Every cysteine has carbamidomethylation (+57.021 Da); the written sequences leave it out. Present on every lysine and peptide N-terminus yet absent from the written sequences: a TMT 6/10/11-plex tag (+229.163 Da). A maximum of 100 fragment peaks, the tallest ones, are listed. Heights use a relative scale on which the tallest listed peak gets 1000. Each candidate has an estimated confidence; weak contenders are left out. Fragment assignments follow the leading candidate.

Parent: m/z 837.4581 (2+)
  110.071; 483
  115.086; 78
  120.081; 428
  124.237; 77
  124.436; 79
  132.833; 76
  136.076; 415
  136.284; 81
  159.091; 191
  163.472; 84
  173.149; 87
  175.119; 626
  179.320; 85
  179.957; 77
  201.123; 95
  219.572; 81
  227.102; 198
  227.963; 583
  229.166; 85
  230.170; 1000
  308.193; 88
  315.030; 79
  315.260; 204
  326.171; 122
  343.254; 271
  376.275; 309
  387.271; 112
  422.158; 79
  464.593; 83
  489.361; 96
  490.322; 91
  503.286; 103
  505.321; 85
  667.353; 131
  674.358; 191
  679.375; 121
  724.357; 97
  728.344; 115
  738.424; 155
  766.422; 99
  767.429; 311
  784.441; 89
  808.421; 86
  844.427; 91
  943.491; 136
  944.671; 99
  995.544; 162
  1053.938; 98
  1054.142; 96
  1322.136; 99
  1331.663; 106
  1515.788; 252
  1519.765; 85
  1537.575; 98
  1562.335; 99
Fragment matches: y1 (175.119) | y3 (387.271) | y5 (679.375) | y6 (808.421) | y10 (1331.663) | b1 (343.254) | b2 (490.322) | b4 (767.429) | b6 (995.544) | a1 (315.260) | int. EYE (422.158) | Imm-F (120.081) | Imm-Y (136.076) | intact tag (230.170)
Best match: LFNYVEYEVLR
Confidence: 0.99
Mods: only the fixed ones
Elemental formula: C77[13C]4H121N16[15N]O21
Theoretical neutral mass: 1672.9027 Da
Error: -0.7 ppm
Bonds covered: 7 of 10
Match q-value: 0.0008
Measured neutral mass: 1672.902 Da

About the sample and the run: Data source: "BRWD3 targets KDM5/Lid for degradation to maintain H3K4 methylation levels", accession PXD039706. The sample was sourced from Drosophila melanogaster. The sample: material: embryos; time: 18-24 h after egg laying; extract: anti-HA immunoprecipitation; mixed conditions: BRWD3-HA IP and Oregon-R control IP, 3 replicates each. Protein digestion was performed with trypsin. Note that the data were acquired on Orbitrap Fusion with HCD fragmentation.